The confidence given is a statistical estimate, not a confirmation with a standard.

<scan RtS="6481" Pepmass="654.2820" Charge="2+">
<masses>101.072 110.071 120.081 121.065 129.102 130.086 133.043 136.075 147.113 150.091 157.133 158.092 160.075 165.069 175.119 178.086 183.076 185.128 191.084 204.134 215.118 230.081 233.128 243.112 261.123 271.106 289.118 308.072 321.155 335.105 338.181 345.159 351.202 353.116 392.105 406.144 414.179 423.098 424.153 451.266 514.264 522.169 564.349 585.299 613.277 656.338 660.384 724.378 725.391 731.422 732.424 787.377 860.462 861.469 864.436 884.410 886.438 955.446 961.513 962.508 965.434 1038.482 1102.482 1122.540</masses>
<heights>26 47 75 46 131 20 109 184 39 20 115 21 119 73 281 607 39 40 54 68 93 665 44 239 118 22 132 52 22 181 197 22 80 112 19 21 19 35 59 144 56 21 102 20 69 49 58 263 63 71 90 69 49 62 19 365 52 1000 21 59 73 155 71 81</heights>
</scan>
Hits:
1. (+42.01)-YM(+15.99)AC(+57.02)C(+57.02)LLYR | good, 85%
Modifications: acetylation on the N-terminus, oxidation on M2, carbamidomethylation on C4 and carbamidomethylation on C5
Error: -1.1 ppm
Bond coverage: 8 of 8
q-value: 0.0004
Neutral mass: 1306.549 Da
Order not fixed by the main ion series: none
Fragment assignments:
* 955.446 = y7
* 178.086 = a1
* 884.410 = y6
* 175.119 = y1
* 724.378 = y5
* 338.181 = y2
* 136.075 = imm(Y)
* 335.105 = b2-H2O
* 1038.482 = y8-CH4SO
* 451.266 = y3
* 289.118 = b2-CH4SO
* 353.116 = b2
* 133.043 = imm(C(cam))
* 564.349 = y4
* 1102.482 = y8
* 424.153 = b3
* 321.155 = y2-NH3
* 158.092 = y1-NH3
* 406.144 = b3-H2O
* 392.105 = internal AC(+57.02)C(+57.02)

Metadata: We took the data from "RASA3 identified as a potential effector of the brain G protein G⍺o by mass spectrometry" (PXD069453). Material from Mus musculus was analysed. Sample details: material: whole brain lysate immunoprecipitate; treatment: anti-Gαo IP, GDP; dose: 100 µM nucleotide; extract: gel plug in-gel tryptic digest. Digest: trypsin. Data acquired on Q Exactive Plus.